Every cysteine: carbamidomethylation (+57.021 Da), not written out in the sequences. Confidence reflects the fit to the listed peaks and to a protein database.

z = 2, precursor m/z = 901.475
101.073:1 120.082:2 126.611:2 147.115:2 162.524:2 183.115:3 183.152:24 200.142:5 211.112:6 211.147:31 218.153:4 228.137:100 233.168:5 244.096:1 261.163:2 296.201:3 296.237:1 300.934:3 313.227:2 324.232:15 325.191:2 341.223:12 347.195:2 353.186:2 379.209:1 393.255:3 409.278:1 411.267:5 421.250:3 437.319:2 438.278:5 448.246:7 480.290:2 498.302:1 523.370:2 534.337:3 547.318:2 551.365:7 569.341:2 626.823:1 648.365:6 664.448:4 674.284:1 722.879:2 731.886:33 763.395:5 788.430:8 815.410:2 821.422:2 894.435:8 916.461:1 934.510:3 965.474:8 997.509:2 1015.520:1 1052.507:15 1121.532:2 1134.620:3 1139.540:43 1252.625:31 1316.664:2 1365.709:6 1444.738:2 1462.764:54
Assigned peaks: none made
Best match: no peptide assigned
Observed mass: 1800.935 Da

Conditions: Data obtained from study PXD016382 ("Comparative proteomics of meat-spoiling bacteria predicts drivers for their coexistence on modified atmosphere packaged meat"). Recorded for this sample: material: bacterial cells; medium: meat simulation medium; time: exponential growth phase. Protein cleavage by trypsin. Fragment spectra were generated by HCD and measured on Q Exactive HF-X.